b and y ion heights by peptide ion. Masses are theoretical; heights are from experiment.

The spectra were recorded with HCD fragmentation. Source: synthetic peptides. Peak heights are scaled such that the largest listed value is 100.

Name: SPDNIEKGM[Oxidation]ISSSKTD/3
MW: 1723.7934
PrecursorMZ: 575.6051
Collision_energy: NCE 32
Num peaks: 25
134.045 19 y1
185.092 81 b2
235.092 82 y2
300.119 59 b3
363.187 26 y3
414.162 47 b4
450.219 28 y4
494.724 22 b9^2
527.246 27 b5
535.263 26 y10^2
537.251 66 y5
551.266 8 b10^2
599.785 57 y11^2
624.284 100 y6
656.327 33 y12^2
713.348 53 y13^2
737.368 38 y7
770.862 91 y14^2
819.388 9 y15^2
841.405 9 b8
884.403 13 y8
941.424 29 y9
988.440 11 b9
1069.519 8 y10
1198.562 10 y11

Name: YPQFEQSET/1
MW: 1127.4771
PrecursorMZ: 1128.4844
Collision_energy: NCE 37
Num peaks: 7
120.066 5 y1
261.123 65 b2
336.140 3 y3
389.182 100 b3
536.250 42 b4
665.293 25 b5
793.352 8 b6

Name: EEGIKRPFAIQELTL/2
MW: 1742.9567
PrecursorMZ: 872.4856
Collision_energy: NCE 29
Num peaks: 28
132.102 3 y1
233.150 39 y2
259.092 9 b2
316.114 16 b3
346.234 4 y3
429.198 6 b4
475.276 3 y4
514.780 3 b9^2
603.335 6 y5
635.351 28 b11^2
699.872 100 b12^2
713.394 18 b6
716.419 2 y6
743.443 6 y13^2
756.414 71 b13^2
806.938 35 b14^2
807.964 3 y14^2
810.447 1 b7
957.515 7 b8
1028.552 13 b9
1031.577 3 y9
1141.636 30 b10
1187.678 7 y10
1269.695 17 b11
1315.773 5 y11
1398.738 20 b12
1485.879 2 y13
1511.822 12 b13

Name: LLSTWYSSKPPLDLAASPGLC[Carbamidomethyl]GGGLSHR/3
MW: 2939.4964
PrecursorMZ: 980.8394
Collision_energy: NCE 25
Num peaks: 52
175.119 8 y1
227.175 18 b2
312.178 2 y2
314.207 5 b3
399.210 5 y3
415.255 4 b4
422.198 4 y8^2
507.251 4 y10^2
512.294 1 y4
555.777 93 y11^2
569.315 3 y5
599.293 32 y12^2
601.334 8 b5
626.337 4 y6
634.812 6 y13^2
670.330 5 y14^2
683.358 18 y7
726.872 5 y15^2
744.890 6 b13^2
764.398 6 b6
784.386 2 y16^2
801.432 5 b14^2
836.951 5 b15^2
843.389 29 y8
851.430 4 b7
872.469 5 b16^2
889.454 4 y18^2
915.985 5 b17^2
937.981 45 y19^2
956.473 7 y9
1002.028 5 y20^2
1013.495 14 y10
1045.544 9 y21^2
1049.565 4 b20^2
1066.557 8 b9
1089.060 20 y22^2
1110.547 100 y11
1163.609 2 b10
1170.592 23 y23^2
1197.579 28 y12
1263.632 11 y24^2
1268.616 17 y13
1314.155 3 y25^2
1339.654 9 y14
1357.671 7 y26^2
1452.738 3 y15
1488.773 3 b13
1601.857 1 b14
1672.895 1 b15
1743.932 3 b16
1830.964 6 b17
1874.954 3 y19

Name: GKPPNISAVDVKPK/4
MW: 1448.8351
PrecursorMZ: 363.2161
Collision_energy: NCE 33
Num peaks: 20
147.113 33 y1
186.124 29 b2
236.168 16 y4^2
244.166 100 y2
247.640 6 b5^2
283.176 18 b3
293.682 5 y5^2
343.216 12 y6^2
372.261 30 y3
378.734 3 y7^2
380.229 4 b4
422.247 15 y12^3
471.329 28 y4
490.264 3 b10^2
494.272 38 b5
586.356 83 y5
607.356 3 b6
685.424 31 y6
756.461 8 y7
843.493 6 y8

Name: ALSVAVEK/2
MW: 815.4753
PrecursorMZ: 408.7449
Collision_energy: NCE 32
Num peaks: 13
147.113 18 y1
185.128 35 b2
272.160 5 b3
273.168 1 y5^2
276.155 41 y2
316.684 1 y6^2
371.229 2 b4
373.226 1 y7^2
375.224 26 y3
446.261 45 y4
545.329 15 y5
632.361 100 y6
745.445 5 y7

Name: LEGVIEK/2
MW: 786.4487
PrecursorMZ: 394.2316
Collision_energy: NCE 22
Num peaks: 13
147.113 5 y1
243.134 56 b2
273.168 1 y5^2
276.155 9 y2
300.155 3 b3
337.690 1 y6^2
389.239 10 y3
399.224 6 b4
488.308 2 y4
512.308 1 b5
545.329 100 y5
641.350 1 b6
674.372 39 y6

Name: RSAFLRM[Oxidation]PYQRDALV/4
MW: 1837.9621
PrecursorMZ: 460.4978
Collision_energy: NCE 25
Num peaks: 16
118.086 16 y1
231.170 1 y2
293.494 1 b7^3
302.207 3 y3
366.219 1 b6^2
439.737 3 b7^2
462.246 1 b4
474.919 1 b11^3
481.259 1 y8^2
488.263 1 b8^2
513.261 12 b12^3
536.940 44 b13^3
569.795 1 b9^2
573.336 1 y5
574.635 100 b14^3
701.394 1 y6

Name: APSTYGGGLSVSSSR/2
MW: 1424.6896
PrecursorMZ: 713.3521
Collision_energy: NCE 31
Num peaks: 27
169.097 21 b2
175.119 3 y1
256.129 10 b3
262.151 2 y2
349.183 3 y3
357.177 9 b4
436.215 12 y4
453.736 1 y10^2
520.240 4 b5
535.283 8 y5
585.791 1 y12^2
622.315 19 y6
629.307 1 y13^2
634.283 1 b7
677.833 24 y14^2
691.305 1 b8
735.400 7 y7
792.421 12 y8
804.389 1 b9
849.442 27 y9
891.421 1 b10
906.464 100 y10
990.489 1 b11
1069.527 48 y11
1170.575 21 y12
1257.607 33 y13
1354.660 1 y14

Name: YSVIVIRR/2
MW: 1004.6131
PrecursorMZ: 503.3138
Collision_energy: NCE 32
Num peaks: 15
175.119 100 y1
251.103 48 b2
272.190 2 y4^2
328.732 25 y5^2
331.220 8 y2
350.171 21 b3
378.266 42 y6^2
421.782 50 y7^2
444.304 24 y3
463.255 11 b4
543.373 38 y4
656.457 43 y5
755.525 16 y6
831.509 36 b7
842.557 17 y7

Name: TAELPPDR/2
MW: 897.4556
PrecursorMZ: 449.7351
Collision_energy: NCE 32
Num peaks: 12
173.092 63 b2
175.119 25 y1
242.629 23 y4^2
290.146 3 y2
299.171 1 y5^2
302.135 42 b3
387.199 12 y3
415.219 2 b4
484.251 100 y4
597.336 30 y5
726.378 36 y6
797.415 4 y7

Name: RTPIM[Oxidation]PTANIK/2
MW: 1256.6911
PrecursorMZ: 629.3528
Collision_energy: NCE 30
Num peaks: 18
147.113 80 y1
258.156 14 b2
260.197 34 y2
308.168 5 b5^2
374.240 22 y3
407.218 12 b7^2
442.737 8 b8^2
445.277 11 y4
468.293 21 b4
499.758 18 b9^2
556.300 23 b10^2
615.328 88 b5
643.377 29 y6
790.413 4 y7
813.429 9 b7
884.466 30 b8
998.509 100 b9
1111.593 45 b10